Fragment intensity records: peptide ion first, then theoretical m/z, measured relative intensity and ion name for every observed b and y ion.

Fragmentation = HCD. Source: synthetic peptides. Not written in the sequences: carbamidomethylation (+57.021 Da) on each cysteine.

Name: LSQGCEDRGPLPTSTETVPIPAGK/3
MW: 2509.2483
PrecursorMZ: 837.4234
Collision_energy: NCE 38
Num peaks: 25
138.089 1 y3^2
147.113 3 y1
201.123 3 b2
204.134 25 y2
275.171 13 y3
329.182 1 b3
372.224 100 y4
386.203 1 b4
485.308 2 y5
502.217 1 b9^2
546.234 1 b5
550.743 1 b10^2
582.361 21 y6
681.429 2 y7
706.335 1 b13^2
782.477 2 y8
800.375 1 b15^2
911.520 1 y9
946.405 2 b8
1003.426 3 b9
1012.567 1 y10
1100.479 4 b10
1200.647 1 y12
1213.563 6 b11
1297.700 1 y13

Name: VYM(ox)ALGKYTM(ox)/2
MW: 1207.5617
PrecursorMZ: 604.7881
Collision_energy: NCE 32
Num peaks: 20
166.053 35 y1
263.139 37 b2
267.101 24 y2
364.686 1 y6^2
410.174 38 b3
430.164 18 y3
473.722 9 y8^2
481.212 16 b4
555.254 11 y9^2
558.259 14 y4
594.296 4 b5
615.281 100 y5
651.317 2 b6
728.365 57 y6
779.412 2 b7
799.402 89 y7
942.475 3 b8
946.437 37 y8
1043.523 2 b9
1109.501 2 y9

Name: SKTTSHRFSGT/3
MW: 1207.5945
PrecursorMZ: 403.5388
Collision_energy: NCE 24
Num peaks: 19
120.066 100 y1
177.087 3 y2
216.134 10 b2
264.119 1 y3
317.182 1 b3
321.664 2 b6^2
352.677 5 y6^2
396.193 6 y7^2
399.714 4 b7^2
411.187 1 y4
418.230 1 b4
473.249 3 b8^2
497.241 61 y9^2
516.765 9 b9^2
561.289 6 y10^2
567.289 6 y5
704.347 2 y6
791.379 5 y7
892.427 2 y8

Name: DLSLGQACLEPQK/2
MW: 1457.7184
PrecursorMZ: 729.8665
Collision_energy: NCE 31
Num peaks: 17
147.113 18 y1
229.118 43 b2
275.171 9 y2
316.150 39 b3
372.224 97 y3
486.256 3 b5
487.242 3 y8^2
501.267 14 y4
572.295 3 y10^2
614.351 11 y5
685.352 4 b7
774.381 27 y6
845.419 45 y7
973.477 16 y8
1030.499 100 y9
1143.583 19 y10
1230.615 21 y11

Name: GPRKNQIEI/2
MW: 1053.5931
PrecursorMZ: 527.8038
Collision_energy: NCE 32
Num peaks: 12
132.102 13 y1
261.145 13 y2
277.164 7 b5^2
311.183 9 b3
341.193 55 b6^2
374.229 3 y3
397.735 86 b7^2
462.257 100 b8^2
553.320 19 b5
681.379 72 b6
794.463 68 b7
923.506 20 b8

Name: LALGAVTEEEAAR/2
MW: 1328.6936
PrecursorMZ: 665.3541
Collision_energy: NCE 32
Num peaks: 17
175.119 56 y1
185.128 70 b2
246.156 7 y2
298.213 10 b3
317.193 6 y3
426.271 11 b5
446.236 9 y4
573.293 11 y11^2
575.278 18 y5
608.812 8 y12^2
704.321 32 y6
805.369 100 y7
904.437 58 y8
975.474 33 y9
1032.496 78 y10
1145.580 20 y11
1216.617 11 y12

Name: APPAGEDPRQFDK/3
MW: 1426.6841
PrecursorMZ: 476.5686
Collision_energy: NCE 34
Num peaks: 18
147.113 15 y1
169.097 43 b2
262.140 7 y2
266.150 3 b3
337.187 1 b4
395.714 100 y6^2
409.208 2 y3
537.267 2 y4
546.259 8 y9^2
581.778 13 y10^2
630.304 35 y11^2
638.278 4 b7
678.831 2 y12^2
693.368 2 y5
790.421 76 y6
905.448 1 y7
1091.512 11 y9
1162.549 12 y10

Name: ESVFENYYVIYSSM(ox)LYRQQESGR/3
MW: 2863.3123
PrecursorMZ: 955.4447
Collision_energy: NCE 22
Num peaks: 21
217.082 12 b2
316.150 24 b3
430.720 3 y7^2
463.219 11 b4
512.252 3 y8^2
592.261 5 b5
642.312 2 y10^2
685.828 6 y11^2
706.304 3 b6
729.344 15 y12^2
810.875 30 y13^2
867.417 40 y14^2
869.368 6 b7
916.952 38 y15^2
998.483 74 y16^2
1080.015 40 y17^2
1081.001 28 b17^2
1137.036 89 y18^2
1201.558 88 y19^2
1275.092 100 y20^2
1324.626 11 y21^2

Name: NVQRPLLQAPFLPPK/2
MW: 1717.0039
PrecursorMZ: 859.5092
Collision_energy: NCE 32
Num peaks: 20
147.113 6 y1
214.119 1 b2
244.166 27 y2
341.218 100 y3
454.302 3 y4
475.283 6 b8^2
498.278 4 b4
510.801 13 b9^2
559.327 8 b10^2
632.862 3 b11^2
689.404 1 b12^2
698.424 2 y6
708.415 1 b6
769.461 1 y7
821.499 3 b7
949.558 7 b8
1020.595 20 b9
1220.740 1 y11
1264.716 15 b11
1377.800 61 b12

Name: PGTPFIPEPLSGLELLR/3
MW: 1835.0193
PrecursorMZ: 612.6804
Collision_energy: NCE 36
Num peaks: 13
155.081 9 b2
175.119 15 y1
256.129 46 b3
401.287 10 y3
499.306 18 y9^2
500.250 60 b5
530.330 4 y4
613.334 55 b6
700.435 17 y6
787.467 84 y7
900.551 21 y8
997.604 100 y9
1126.647 5 y10